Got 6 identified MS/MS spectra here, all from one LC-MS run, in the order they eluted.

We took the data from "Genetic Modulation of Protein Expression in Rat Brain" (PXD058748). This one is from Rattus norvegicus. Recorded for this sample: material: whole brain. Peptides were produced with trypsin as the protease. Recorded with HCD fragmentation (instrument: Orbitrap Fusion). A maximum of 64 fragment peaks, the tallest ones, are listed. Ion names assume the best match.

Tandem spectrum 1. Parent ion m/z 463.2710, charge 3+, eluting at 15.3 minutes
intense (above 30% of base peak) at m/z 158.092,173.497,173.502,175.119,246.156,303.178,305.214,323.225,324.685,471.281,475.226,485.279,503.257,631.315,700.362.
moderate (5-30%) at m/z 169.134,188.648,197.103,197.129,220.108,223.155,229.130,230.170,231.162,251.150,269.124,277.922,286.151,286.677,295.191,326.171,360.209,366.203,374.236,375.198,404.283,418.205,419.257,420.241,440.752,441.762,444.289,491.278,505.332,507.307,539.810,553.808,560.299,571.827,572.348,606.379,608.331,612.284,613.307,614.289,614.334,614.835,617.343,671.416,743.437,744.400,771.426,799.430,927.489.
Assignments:
158.09  y1-NH3
175.12  y1
229.13  y2-NH3
231.16  b1^2
246.16  y2
286.68  b2-NH3^2
295.19  b2^2
305.21  cleaved tag
326.17  int. PVE
375.20  y3
507.31  b6^2
571.83  b7^2
572.35  b2-NH3
671.42  b3-NH3
700.36  y6
799.43  y7
927.49  y8
What it could be:
1. (+304.21)-RQVPVEEAR [secure]
Calculated monoisotopic mass: 1386.7904 Da
Source protein: Ras-related protein Ral-B (Ralb, P36860)

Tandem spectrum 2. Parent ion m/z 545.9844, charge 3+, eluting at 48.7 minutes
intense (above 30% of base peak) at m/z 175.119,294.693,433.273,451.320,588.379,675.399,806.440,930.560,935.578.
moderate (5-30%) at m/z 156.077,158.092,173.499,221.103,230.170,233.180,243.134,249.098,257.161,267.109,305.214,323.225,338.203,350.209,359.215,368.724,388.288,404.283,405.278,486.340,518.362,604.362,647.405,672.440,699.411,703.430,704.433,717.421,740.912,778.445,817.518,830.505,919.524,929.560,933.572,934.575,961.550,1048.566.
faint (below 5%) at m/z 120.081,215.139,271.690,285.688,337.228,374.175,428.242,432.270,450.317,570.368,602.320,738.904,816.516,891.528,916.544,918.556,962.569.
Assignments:
215.14  int. IE-CO
243.13  int. IE
249.10  int. EH-H2O
267.11  int. EH
294.69  y2^2
305.21  cleaved tag
350.21  y3-H2O^2
359.22  y3^2
374.18  int. IEM
405.28  a1
433.27  b1
451.32  y1
518.36  a2
570.37  y2-H2O
588.38  y2
647.41  a3
675.40  b3
699.41  y3-H2O
717.42  y3
778.45  a4
806.44  b4
830.51  y4
891.53  a5
919.52  b5
961.55  y5
1048.57  b6
What it could be:
1. (+304.21)-QIEMLEHK(+304.21) [secure]
Calculated monoisotopic mass: 1634.9311 Da
Source protein: IQ motif and SEC7 domain-containing protein 3 (Iqsec3, Q76M68)

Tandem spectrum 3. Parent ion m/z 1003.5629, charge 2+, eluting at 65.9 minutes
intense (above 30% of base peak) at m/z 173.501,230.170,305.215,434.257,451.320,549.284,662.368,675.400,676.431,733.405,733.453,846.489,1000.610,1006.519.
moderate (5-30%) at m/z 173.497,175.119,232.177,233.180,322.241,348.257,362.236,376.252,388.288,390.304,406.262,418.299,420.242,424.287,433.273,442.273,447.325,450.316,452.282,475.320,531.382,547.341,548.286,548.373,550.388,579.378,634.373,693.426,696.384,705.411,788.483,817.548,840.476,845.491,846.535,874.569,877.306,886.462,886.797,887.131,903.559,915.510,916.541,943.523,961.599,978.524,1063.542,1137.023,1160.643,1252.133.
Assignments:
305.22  cleaved tag
406.26  a1
434.26  b1
451.32  y1
452.28  y6^2
549.28  b2
579.38  y2
634.37  a3
662.37  b3
676.43  y3
705.41  a4
733.41  b4
733.45  y4
846.49  b5
846.54  y5
903.56  y6
978.52  a6
1000.61  y7
1006.52  b6
1160.64  y8
What it could be:
1. (+304.21)-EDLALC(+57.02)PGLGPQK(+304.21) [secure]
Calculated monoisotopic mass: 2005.1163 Da
Source protein: ERCC excision repair 1, endonuclease non-catalytic subunit (Ercc1, A0ABK0LQQ1)

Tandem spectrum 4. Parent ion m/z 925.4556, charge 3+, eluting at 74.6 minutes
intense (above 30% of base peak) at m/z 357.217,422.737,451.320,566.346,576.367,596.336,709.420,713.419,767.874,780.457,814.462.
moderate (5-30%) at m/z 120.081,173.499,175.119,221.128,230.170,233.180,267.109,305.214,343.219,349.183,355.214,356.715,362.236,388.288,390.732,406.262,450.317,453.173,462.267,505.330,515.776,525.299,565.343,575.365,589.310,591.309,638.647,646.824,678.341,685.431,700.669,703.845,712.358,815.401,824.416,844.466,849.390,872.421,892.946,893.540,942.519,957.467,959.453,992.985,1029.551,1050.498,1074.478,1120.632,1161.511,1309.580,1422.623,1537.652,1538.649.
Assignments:
120.08  Imm-F
175.12  y1
305.21  cleaved tag
349.18  y3
362.24  b1
462.27  y4
525.30  b2
591.31  y5
596.34  b3
678.34  y6
709.42  b4
780.46  b5
815.40  y7
872.42  y8
893.54  b6
959.45  y9
1074.48  y10
1120.63  b9-H2O
1161.51  y11
1422.62  y13
1537.65  y14
1538.65  y14+i
What it could be:
1. (+304.21)-GYALALSGTVDNFSDSGHSEISSR [secure]
Calculated monoisotopic mass: 2773.3480 Da
Source protein: Rap guanine nucleotide exchange factor 2 (Rapgef2, F1M386)

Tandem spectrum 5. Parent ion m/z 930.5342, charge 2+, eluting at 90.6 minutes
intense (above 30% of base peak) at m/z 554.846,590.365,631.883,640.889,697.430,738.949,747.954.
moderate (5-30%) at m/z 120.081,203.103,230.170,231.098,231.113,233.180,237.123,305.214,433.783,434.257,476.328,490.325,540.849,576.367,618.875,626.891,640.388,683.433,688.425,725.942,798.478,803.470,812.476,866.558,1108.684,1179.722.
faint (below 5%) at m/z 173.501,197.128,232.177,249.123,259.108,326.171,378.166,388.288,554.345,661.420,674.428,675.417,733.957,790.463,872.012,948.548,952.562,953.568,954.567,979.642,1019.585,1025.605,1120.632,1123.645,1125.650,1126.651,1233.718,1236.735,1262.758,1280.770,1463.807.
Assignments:
120.08  Imm-F
203.10  int. TE-CO
231.10  int. TE
237.12  y2
305.21  cleaved tag
378.17  int. TEF
434.26  b1
590.37  b5^2
631.88  b6-H2O^2
640.89  b6^2
688.43  b7-H2O^2
697.43  b7^2
738.95  b8-H2O^2
747.95  b8^2
803.47  b9-H2O^2
812.48  b9^2
866.56  b2
979.64  b3
1108.68  b4
1179.72  b5
1262.76  b6-H2O
1280.77  b6
What it could be:
1. (+304.21)-EK(+304.21)LEATITEFA [secure]
Calculated monoisotopic mass: 1859.0537 Da

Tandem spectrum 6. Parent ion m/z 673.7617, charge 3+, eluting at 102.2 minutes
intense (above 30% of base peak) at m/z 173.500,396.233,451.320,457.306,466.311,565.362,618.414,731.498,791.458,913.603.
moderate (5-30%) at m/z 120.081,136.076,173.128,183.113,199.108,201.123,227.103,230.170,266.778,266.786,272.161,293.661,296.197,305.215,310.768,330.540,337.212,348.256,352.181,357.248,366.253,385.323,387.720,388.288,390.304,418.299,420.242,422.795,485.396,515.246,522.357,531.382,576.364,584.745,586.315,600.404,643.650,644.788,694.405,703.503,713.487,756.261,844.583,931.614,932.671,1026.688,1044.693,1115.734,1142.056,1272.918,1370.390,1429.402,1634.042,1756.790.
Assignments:
173.13  int. LS-CO
183.11  int. LS-H2O
199.11  int. PE-CO
201.12  int. LS
227.10  int. PE
272.16  int. SIA
305.22  cleaved tag
387.72  y4-NH3^2
390.30  a1
396.23  y4^2
418.30  b1
451.32  y1
531.38  b2
565.36  y2
600.40  b3-H2O
618.41  b3
694.41  y3
703.50  a4
713.49  b4-H2O
731.50  b4
791.46  y4
844.58  b5
913.60  b6-H2O
931.61  b6
1026.69  b7-H2O
1044.69  b7
1115.73  b8
What it could be:
1. (+304.21)-LLSLISIALPENK(+304.21) [secure]
Calculated monoisotopic mass: 2018.2637 Da